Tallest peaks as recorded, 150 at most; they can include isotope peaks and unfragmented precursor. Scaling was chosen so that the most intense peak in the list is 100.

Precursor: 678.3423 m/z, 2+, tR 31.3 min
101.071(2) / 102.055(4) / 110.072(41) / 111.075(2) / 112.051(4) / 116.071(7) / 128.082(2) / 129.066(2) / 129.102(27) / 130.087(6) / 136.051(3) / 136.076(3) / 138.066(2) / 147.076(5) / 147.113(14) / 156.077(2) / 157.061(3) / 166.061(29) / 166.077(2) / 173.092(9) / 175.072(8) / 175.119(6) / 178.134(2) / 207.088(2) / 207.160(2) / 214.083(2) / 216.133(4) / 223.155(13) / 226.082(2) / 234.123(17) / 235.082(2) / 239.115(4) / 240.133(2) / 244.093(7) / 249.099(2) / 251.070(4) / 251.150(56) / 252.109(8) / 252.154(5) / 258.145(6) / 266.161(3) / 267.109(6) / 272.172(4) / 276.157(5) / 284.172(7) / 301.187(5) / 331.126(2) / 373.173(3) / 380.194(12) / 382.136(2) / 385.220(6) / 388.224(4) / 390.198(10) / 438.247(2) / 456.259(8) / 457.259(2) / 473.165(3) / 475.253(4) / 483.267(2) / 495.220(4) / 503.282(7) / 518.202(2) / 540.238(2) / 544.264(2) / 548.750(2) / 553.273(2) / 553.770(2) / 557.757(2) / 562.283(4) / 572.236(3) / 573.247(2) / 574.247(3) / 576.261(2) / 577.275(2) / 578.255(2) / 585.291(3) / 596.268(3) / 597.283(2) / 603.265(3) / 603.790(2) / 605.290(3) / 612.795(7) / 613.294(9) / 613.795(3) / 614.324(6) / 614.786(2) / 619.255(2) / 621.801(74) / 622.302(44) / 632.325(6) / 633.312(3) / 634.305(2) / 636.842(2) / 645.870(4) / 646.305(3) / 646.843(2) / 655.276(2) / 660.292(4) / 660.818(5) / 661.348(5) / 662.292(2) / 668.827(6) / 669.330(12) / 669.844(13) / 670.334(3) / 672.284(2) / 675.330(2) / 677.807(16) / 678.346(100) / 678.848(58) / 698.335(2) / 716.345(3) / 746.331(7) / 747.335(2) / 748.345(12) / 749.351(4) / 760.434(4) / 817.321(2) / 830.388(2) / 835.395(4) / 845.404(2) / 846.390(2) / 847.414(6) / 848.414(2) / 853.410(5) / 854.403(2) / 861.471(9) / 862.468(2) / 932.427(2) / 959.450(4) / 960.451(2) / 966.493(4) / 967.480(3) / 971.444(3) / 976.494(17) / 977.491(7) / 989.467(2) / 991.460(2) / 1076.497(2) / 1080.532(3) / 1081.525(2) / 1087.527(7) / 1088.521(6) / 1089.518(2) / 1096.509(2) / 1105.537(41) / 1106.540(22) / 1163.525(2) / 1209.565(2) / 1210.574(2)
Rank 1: IHEDTKEINEK (confidence 99%)
Precursor error: -2.1 ppm
Explained intensity: 63%
Bond coverage: 10 of 10
Source protein: Structural maintenance of chromosomes protein 4 (SMC4, Q9NTJ3)
Protein positions: 344-354
Neutral mass: 1354.670 Da
Stretches of unproven order: none
Fragment assignments:
678.346  precursor 2+
621.801  y10 2+
678.848  precursor 2+ isotope
251.150  b2
622.302  y10 2+ isotope
1105.537  y9
110.072  immonium H
129.102  y1-H2O
1106.540  y9 isotope
976.494  y8
147.113  y1
223.155  a2
380.194  b3
390.198  y3
861.471  y7
613.294  y10-NH3 2+
503.282  y4
612.795  y10-H2O 2+
244.093  int NE
977.491  y8 isotope
1087.527  y9-H2O
258.145  y2-H2O
632.325  y5
267.109  int HE
1088.521  y9-H2O isotope
130.087  y1-NH3
276.157  y2
252.154  b2 isotope
853.410  b7
239.115  int HE-CO
835.395  b7-H2O
966.493  b8
495.220  b4
102.055  immonium E
613.795  y10-NH3 2+ isotope
605.290  b10 2+
1080.532  b9
373.173  y3-NH3
596.268  b5
862.468  y7 isotope
544.264  y9-H2O 2+
249.099  int HE-H2O
382.136  int HED
1209.565  b10
553.273  y9 2+
1089.518  y9-H2O 2nd isotope
578.255  b5-H2O
111.075  immonium H isotope
226.082  int NE-H2O
553.770  y9 2+ isotope
1210.574  b10 isotope

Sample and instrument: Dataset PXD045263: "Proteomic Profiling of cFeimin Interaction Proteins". The sample was obtained from Homo sapiens. Recorded for this sample: strain: HSkMC; material: skeletal muscle cells; genotype: overexpression of Flag-tagged cFeimin; treatment: adenoviral infection; bait Flag-cFeimin; time: 48 h differentiation; extract: anti-Flag (DYKDDDK) agarose pull-down; fraction: gel region 75-150 kDa. The proteins were cleaved with trypsin. The mass spectrometer used was Orbitrap Fusion, with HCD as the fragmentation method.